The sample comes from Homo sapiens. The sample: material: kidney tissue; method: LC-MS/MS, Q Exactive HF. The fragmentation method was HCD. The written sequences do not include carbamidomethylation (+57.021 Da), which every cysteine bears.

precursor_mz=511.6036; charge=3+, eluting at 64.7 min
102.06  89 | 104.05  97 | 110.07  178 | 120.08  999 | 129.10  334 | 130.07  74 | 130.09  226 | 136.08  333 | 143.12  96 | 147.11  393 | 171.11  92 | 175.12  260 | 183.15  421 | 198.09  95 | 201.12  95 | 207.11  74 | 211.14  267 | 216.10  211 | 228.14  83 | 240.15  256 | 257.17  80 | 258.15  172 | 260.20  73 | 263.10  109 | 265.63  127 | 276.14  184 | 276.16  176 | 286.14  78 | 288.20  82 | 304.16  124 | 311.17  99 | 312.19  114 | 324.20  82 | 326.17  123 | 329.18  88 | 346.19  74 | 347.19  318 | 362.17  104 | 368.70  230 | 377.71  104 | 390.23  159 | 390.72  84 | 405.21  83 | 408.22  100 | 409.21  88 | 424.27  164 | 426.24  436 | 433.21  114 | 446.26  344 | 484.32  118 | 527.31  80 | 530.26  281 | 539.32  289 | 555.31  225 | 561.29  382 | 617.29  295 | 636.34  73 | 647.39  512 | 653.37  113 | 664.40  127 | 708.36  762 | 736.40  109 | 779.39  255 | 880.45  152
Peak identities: y_1+ +K 147.11 | y_2+ +E 276.16 | y_3+ +A 347.19 | y_4+ +V 446.26 | y_5+ +D 561.29 | y_6+ +F 708.36 | y_7+ +A 779.39 | b_2+ +PL 211.14 | b_3+ +T 312.19 | b_4+ +N 426.24 | b_5+ +L 539.32 | b_6+ +N 653.37 | y_1-H2O+ 129.10 | y_1-NH3+ 130.09 | y_2-H2O+ 258.15 | y_3-H2O+ 329.18 | b_4-H2O+ 408.22 | b_4-NH3+ 409.21 | b_6-NH3+ 636.34 | b_7-H2O+ 736.40 | a_2+ 183.15 | internal VA-CO 143.12 | internal VA 171.11 | internal TN-H2O 198.09 | internal TN 216.10 | internal NL 228.14 | internal FD 263.10 | internal DVA 286.14 | internal FDV 362.17 | internal AFDV 433.21 | Imm-E 102.06 | Imm-F 120.08
Candidate: PLTNLNTAFDVAEK
Confidence in the match: 99%
PTMs: none
Monoisotopic mass: 1531.7882 Da
Bond coverage: 12 of 13
From protein: Alpha-actinin-1 (ACTN1, P12814)
Species: Homo sapiens
Residues whose order the peaks leave open: P1-L2